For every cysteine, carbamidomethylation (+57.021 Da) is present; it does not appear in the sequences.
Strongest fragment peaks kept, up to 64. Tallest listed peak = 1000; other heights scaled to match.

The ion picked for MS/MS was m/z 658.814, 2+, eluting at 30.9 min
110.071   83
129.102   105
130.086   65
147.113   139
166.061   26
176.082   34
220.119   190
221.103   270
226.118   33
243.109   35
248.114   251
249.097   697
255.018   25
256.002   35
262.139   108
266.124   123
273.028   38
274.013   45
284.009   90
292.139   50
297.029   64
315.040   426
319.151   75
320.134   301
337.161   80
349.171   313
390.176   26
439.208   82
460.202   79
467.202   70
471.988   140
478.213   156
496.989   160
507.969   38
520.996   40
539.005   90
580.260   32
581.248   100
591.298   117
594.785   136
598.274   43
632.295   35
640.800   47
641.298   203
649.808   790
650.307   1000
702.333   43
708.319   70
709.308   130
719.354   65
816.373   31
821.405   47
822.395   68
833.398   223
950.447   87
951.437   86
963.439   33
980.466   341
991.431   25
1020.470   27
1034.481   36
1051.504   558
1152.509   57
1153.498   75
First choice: QHAFNQLESDK
Assignment confidence: very high
Modified residues: none; Chemical formula: C56H85N17O20; Bonds covered: 10 of 10; Species: Homo sapiens; Measured neutral mass: 1315.613 Da; Stretches of unproven order: none
Peak identities: precursor-17^2+ = 650.31 | precursor-18^2+ = 649.81 | b2-17 = 249.10 | y9 = 1051.50 | y8 = 980.47 | y3 = 349.17 | b3-17 = 320.13 | b2-18 = 248.11 | y7 = 833.40 | y4 = 478.21 | y1 = 147.11 | y10^2+ = 594.79 | b6-17 = 709.31 | b2 = 266.12 | y5 = 591.30 | y2 = 262.14 | y1-18 = 129.10 | b5-17 = 581.25 | b8-18 = 950.45 | b8-17 = 951.44 | imm. H = 110.07 | b3 = 337.16 | y4-18 = 460.20 | b10-17 = 1153.50 | b3-18 = 319.15 | b4-17 = 467.20 | b6-18 = 708.32 | b7-17 = 822.40 | y1-17 = 130.09 | y6 = 719.35 | b10-18 = 1152.51 | b7-18 = 821.41 | b5 = 598.27 | y6-17 = 702.33 | y9-17 = 1034.48 | internal NQ = 243.11 | y8-17 = 963.44 | b5-18 = 580.26 | y7-17 = 816.37 | internal FNQ = 390.18

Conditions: Organism(s): Homo sapiens. For digestion, trypsin was used. Fragmentation was done with HCD.